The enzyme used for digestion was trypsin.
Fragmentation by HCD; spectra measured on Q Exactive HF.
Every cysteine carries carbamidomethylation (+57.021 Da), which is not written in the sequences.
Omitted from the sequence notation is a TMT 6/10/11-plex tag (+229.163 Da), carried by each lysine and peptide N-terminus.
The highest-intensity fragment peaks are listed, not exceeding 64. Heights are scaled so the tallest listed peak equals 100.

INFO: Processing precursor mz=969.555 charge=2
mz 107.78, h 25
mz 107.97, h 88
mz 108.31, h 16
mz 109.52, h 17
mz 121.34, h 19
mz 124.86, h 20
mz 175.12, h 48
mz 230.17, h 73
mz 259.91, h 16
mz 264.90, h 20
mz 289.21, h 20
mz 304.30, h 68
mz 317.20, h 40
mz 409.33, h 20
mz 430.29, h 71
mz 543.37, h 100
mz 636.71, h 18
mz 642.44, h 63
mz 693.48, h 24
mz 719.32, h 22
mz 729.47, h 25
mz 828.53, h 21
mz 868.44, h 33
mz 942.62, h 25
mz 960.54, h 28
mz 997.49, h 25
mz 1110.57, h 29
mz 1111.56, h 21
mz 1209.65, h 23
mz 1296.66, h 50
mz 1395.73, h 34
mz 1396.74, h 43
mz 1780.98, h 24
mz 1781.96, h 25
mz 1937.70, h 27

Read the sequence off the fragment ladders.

The precursor m/z of 969.555 at charge 2+ translates to a neutral mass of 1937.095 Da.

y series, read from the C-terminus, starting from water plus a proton (19.018):
y1 175.12: +156.10 = R
y(n) 868.44: +693.32 = residues not identified by this step
y(n) 997.49: +129.05 = E
y(n) 1110.57: +113.08 = L/I
y(n) 1209.65: +99.08 = V
y(n) 1296.66: +87.01 = S
y(n) 1395.73: +99.07 = V
From the final y ion to the whole peptide (MH+): 542.37 = residues not identified by this step

We read the b series from the N-terminus, starting from a proton (1.007):
b1 317.20: +316.19 = S with the terminal +229.16
b2 430.29: +113.09 = L/I
b3 543.37: +113.08 = L/I
b4 642.44: +99.07 = V
b5 729.47: +87.03 = S
b6 828.53: +99.06 = V

Combined: SLLVSVLE[693.32]R. These steps give only the mass of each gap. L stands for leucine or isoleucine, which have the same mass.

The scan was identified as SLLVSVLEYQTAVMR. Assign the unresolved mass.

YQTAVM weighs 693.316, for the gap of 693.32.
The peptide's calculated mass is 1937.086 Da.

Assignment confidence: 0.99
Peaks accounted for: 175.12 = y1 +R, 868.44 = y7, 997.49 = y8 +E, 1110.57 = y9 +L, 1209.65 = y10 +V, 1296.66 = y11 +S, 1395.73 = y12 +V, 317.20 = b1 +S, 430.29 = b2 +L, 543.37 = b3 +L, 642.44 = b4 +V, 729.47 = b5 +S, 828.53 = b6 +V, 289.21 = a1, 960.54 = precursor-H2O++, 230.17 = whole tag, 1396.74 = y12 isotope